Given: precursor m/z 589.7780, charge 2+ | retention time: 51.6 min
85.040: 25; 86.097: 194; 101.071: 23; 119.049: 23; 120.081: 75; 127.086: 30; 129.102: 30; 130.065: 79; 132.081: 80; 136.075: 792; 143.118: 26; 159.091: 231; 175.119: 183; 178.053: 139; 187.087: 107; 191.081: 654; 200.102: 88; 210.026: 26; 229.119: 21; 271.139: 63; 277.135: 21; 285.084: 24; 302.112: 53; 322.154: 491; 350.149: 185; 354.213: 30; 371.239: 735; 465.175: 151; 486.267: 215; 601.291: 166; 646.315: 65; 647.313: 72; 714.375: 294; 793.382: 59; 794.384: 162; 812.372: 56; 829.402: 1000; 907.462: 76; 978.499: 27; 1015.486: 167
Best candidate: YWDLDDPVR [high]
Mods: none | Calculated monoisotopic mass: 1177.5404 Da | Precursor error: +0.9 ppm | Share of listed intensity explained: 72% | Cleavages seen: 7 of 8 | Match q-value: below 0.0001 | Protein match: Pyridoxamine 5'-phosphate oxidase (RAM_14620, A0A9R0NVI1) | Organism: Amycolatopsis mediterranei | Residues the ladder does not order: P7-V8
Explained peaks: {"immonium L/I": 86.097, "immonium Y": 136.075, "immonium W": 159.091, "y1": 175.119, "internal DL": 229.119, "internal WD": 302.112, "a2": 322.154, "b2": 350.149, "y3-NH3": 354.213, "y3": 371.239, "b3": 465.175, "y4": 486.267, "y5": 601.291, "y6": 714.375, "y7-NH3": 812.372, "y7": 829.402, "y8": 1015.486}
Likely co-fragmented peptide: GAAALFAEAAER [z=2] - b3 200.102, b4 271.139, y6 646.315, y7 793.382

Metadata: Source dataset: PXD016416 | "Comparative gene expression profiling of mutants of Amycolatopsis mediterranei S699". The origin of the sample is Amycolatopsis mediterranei S699. Sample conditions: material: cells. Enzymatic digestion was performed using trypsin. These spectra were measured on Q Exactive.